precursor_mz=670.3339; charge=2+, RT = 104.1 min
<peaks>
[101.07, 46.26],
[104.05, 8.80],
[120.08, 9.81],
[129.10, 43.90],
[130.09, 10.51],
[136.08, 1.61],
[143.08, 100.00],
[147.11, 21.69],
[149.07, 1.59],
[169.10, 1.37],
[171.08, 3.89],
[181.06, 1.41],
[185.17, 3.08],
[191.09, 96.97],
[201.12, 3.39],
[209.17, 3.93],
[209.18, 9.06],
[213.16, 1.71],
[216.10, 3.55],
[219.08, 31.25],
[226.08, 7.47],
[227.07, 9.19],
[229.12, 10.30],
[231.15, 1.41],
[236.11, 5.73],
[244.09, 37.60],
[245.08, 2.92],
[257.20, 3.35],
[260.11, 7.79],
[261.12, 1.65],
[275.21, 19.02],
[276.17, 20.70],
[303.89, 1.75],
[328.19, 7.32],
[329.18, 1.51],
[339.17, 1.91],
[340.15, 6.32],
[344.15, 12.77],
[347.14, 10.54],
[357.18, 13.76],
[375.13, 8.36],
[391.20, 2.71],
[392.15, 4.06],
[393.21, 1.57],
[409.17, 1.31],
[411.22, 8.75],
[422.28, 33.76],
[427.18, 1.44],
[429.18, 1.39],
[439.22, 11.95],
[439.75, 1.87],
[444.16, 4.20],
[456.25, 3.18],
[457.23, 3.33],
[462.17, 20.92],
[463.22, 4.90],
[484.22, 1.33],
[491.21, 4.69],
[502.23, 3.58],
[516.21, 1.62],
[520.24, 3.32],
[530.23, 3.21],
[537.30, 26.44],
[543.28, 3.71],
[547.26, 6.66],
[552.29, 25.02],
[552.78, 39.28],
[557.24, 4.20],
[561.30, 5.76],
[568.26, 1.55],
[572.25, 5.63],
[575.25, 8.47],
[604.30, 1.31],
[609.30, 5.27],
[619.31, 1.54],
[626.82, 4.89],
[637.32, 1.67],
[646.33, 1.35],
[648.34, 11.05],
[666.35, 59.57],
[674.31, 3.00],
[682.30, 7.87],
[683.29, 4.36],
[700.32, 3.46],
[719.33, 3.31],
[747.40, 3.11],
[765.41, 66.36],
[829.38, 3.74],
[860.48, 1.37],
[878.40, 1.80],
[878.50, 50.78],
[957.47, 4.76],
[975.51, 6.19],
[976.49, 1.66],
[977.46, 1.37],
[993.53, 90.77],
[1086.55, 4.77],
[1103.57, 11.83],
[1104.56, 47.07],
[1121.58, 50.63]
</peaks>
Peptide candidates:
- SMQDLVEDFKK - 99%
Modifications: none
Elemental formula: C58H94N14O20S
Theoretical neutral mass: 1338.6490 Da
Matched intensity: 81%
Bond coverage: 10 of 10
Source protein: Keratin, type II cytoskeletal 2 oral (KRT76, Q01546)
Protein positions: 261-271
Protein's organism: Homo sapiens
Residues whose order the peaks leave open: none
Assignments: 101.07: Imm-Q, 104.05: Imm-M, 120.08: Imm-F, 129.10: y1-18, 130.09: y1-17, 147.11: y1, 185.17: int. LV-28, 191.09: a2, 201.12: int. DL-28, 213.16: int. LV, 216.10: int. QD-28, 219.08: b2, 227.07: int. ED-18, 229.12: int. DL, 244.09: int. QD, 245.08: int. ED, 257.20: y2-18, 260.11: int. MQ, 275.21: y2, 276.17: int. FK, 328.19: int. DLV, 344.15: int. VED, 347.14: b3, 357.18: int. QDL, 375.13: int. MQD, 391.20: int. DFK, 392.15: int. EDF, 422.28: y3, 439.75: y7(2+), 444.16: b4-18, 456.25: int. QDLV, 457.23: int. DLVE, 462.17: b4, 491.21: int. VEDF, 520.24: int. EDFK, 537.30: y4, 547.26: a5, 552.29: y9-18(2+), 552.78: y9-17(2+), 557.24: b5-18, 561.30: y9(2+), 575.25: b5, 626.82: y10(2+), 646.33: a6, 648.34: y5-18, 666.35: y5, 674.31: b6, 747.40: y6-18, 765.41: y6, 860.48: y7-18, 878.50: y7, 975.51: y8-18, 976.49: y8-17, 993.53: y8, 1103.57: y9-18, 1104.56: y9-17, 1121.58: y9

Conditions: Organism: Homo sapiens. The peptides result from digestion with trypsin. Note that fragmentation was by HCD.